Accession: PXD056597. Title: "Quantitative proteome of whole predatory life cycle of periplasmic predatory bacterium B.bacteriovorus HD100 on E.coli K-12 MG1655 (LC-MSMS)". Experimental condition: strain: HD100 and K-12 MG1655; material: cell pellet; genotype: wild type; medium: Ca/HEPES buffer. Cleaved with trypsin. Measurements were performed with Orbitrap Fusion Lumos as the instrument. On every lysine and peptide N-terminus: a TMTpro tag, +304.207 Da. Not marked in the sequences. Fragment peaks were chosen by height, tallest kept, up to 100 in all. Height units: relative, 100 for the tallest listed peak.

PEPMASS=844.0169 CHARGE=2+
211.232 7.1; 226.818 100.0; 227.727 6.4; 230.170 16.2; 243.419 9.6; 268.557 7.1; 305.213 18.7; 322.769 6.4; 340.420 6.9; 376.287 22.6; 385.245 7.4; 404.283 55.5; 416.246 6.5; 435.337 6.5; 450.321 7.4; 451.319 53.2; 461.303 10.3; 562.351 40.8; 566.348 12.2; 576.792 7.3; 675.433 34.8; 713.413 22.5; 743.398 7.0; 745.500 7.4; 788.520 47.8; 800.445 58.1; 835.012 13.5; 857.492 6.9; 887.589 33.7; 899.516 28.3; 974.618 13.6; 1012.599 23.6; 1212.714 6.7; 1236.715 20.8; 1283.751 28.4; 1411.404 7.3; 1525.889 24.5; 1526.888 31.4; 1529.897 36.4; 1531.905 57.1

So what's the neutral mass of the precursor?
1686.019 Da; that is (m/z − 1.00728) times 2.

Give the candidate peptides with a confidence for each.
VGTILVSFDK
Chance of being right: 0.99

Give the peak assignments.
305.213 (intact tag); 376.287 (a1+); 385.245 (int GTIL); 404.283 (b1+); 451.319 (y1+); 461.303 (b2+); 562.351 (b3+); 566.348 (y2+); 675.433 (b4+); 713.413 (y3+); 788.520 (b5+); 800.445 (y4+); 835.012 (p-H2O++); 887.589 (b6+); 899.516 (y5+); 974.618 (b7+); 1012.599 (y6+); 1236.715 (b9+); 1283.751 (y9+)

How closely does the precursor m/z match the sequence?
Calculation gives m/z 844.0179, hence an error of -1.2 ppm.

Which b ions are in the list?
b1, b2, b3, b4, b5, b6, b7 and b9.

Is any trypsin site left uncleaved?
There are none.

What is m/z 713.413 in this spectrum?
The identity of the m/z 713.413 peak is y3+: the last 3 residues (FDK), charge 1+.